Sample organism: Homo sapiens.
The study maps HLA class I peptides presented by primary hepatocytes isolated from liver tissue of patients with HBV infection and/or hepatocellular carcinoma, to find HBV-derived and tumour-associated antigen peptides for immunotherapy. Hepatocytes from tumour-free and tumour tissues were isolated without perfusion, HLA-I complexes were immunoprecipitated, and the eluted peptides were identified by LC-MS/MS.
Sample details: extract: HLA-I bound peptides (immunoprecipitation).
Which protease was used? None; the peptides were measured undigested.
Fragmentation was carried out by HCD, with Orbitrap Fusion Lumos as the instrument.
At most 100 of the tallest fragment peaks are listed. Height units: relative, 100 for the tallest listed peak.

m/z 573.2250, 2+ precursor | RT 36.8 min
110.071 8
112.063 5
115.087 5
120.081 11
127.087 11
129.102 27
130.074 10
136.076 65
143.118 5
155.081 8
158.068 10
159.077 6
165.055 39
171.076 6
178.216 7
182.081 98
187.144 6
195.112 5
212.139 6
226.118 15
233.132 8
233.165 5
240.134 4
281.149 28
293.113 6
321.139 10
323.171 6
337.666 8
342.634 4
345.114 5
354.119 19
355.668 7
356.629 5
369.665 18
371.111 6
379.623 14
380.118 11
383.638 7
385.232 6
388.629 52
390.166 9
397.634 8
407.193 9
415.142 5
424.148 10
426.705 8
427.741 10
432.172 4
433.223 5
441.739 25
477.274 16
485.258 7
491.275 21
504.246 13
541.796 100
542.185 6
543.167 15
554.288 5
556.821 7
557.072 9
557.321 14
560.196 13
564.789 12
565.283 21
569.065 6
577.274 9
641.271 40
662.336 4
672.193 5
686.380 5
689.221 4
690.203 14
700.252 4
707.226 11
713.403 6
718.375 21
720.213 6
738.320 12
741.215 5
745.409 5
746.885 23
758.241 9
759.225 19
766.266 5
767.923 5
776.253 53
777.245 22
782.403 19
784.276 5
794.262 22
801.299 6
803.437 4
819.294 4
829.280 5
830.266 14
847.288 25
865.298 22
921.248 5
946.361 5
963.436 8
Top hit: QSDNDM[Oxidation]SAVY
Conf.: near certain
Bonds covered: 5 of 9; Organism: Homo sapiens; Precursor neutral mass: 1144.435 Da; Stretches of unproven order: Q1-D5
Ions assigned:
182.081,y1
281.149,y2
560.196,b5
707.226,b6
794.262,b7
865.298,b8
542.185,b5-H2O
543.167,b5-NH3
689.221,b6-H2O
690.203,b6-NH3
776.253,b7-H2O
801.299,b8-CH4SO
847.288,b8-H2O
946.361,b9-H2O
766.266,a7
136.076,immonium Y